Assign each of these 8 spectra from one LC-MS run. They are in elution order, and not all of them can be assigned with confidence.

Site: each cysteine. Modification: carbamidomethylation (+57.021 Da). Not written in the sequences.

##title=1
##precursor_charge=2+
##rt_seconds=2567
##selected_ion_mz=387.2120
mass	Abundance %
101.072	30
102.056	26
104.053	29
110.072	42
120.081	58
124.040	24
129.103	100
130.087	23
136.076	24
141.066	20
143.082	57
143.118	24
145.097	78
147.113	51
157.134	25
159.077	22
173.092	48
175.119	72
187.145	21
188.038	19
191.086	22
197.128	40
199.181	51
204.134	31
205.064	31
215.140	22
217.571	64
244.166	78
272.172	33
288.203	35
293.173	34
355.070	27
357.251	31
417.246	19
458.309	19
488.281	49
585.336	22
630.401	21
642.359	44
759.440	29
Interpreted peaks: y1 = 175.119, y2 = 288.203, y3 = 417.246, y4 = 488.281, a2 = 159.077, imm E = 102.056
Putative peptide: ADVAELR
Assignment confidence: 60%
Other candidates: SAPTELR, probability 15%; something else, probability 25%
Different peptides fit this precursor.

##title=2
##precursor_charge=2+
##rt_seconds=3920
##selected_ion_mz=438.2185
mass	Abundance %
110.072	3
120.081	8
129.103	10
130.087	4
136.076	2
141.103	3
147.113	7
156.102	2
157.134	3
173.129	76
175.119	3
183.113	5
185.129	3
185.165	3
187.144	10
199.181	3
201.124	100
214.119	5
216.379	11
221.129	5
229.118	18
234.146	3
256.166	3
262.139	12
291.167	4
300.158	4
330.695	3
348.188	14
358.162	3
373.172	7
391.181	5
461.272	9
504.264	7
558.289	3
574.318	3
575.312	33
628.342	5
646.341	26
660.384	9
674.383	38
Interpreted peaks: none
Putative peptide: unidentified

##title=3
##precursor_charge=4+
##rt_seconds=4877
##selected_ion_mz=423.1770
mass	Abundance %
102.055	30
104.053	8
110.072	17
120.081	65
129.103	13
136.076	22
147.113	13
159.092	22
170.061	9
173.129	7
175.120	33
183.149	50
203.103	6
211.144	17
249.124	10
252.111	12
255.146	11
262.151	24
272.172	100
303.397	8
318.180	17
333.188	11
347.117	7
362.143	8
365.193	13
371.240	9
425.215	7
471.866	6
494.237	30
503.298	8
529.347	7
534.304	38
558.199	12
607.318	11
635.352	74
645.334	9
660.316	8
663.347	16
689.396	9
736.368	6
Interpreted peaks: none
Putative peptide: no confident match
Some peaks fit a peptide that may have been co-isolated: HNIEIEYVPR [z=3] - y1 = 175.120, b2 = 252.111, y2 = 272.172, b3 = 365.193, y3 = 371.240, b4 = 494.237, y4 = 534.304, b5 = 607.318, y5 = 663.347

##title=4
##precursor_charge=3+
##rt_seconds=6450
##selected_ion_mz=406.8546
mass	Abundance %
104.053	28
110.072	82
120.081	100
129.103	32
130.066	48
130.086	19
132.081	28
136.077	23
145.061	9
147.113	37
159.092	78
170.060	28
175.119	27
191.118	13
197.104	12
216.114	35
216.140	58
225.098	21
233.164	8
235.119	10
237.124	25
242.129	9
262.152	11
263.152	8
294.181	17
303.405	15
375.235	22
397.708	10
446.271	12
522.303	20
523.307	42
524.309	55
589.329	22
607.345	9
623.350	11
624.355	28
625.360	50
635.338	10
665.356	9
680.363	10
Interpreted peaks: none
Putative peptide: not identified

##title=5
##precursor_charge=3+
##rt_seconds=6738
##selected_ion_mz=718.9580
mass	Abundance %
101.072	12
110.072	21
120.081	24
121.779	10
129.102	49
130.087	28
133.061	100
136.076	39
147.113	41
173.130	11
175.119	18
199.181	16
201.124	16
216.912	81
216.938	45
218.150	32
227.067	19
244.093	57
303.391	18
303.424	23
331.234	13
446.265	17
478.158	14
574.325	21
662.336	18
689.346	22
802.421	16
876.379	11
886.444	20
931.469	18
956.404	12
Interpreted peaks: none
Putative peptide: no peptide assigned

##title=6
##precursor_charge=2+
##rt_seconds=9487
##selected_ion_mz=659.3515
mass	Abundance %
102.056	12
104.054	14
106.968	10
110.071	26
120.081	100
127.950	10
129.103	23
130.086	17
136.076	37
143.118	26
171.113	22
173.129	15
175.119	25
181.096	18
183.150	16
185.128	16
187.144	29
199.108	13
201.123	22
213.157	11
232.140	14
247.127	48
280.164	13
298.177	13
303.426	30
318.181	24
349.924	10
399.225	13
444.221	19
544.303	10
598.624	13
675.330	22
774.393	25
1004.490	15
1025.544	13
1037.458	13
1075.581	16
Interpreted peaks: none
Putative peptide: unknown

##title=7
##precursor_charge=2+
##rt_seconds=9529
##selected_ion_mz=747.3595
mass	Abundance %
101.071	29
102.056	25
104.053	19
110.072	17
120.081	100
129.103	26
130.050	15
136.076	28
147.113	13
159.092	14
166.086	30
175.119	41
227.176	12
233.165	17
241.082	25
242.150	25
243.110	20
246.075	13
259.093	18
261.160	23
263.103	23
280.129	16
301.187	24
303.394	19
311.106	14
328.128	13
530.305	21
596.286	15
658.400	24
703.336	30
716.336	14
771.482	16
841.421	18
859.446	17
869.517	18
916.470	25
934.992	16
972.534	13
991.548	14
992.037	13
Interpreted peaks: none
Putative peptide: no confident match

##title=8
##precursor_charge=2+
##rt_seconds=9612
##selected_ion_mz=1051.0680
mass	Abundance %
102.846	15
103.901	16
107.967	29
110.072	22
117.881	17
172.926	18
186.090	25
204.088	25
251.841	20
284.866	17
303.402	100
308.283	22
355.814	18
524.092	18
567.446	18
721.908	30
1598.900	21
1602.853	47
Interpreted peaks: y15 = 1602.853, b2 = 186.090
Putative peptide: NAISLPQLNQAAYDSLVVGK
Assignment confidence: 60%
Other candidates: something else, probability 40%

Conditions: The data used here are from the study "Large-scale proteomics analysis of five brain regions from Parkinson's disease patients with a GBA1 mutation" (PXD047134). Organism of origin: Homo sapiens. Conditions of this sample: material: brain tissue; clinical group: idiopathic Parkinson's disease. Enzyme: trypsin. Instrument = Q Exactive HF; fragmentation = HCD.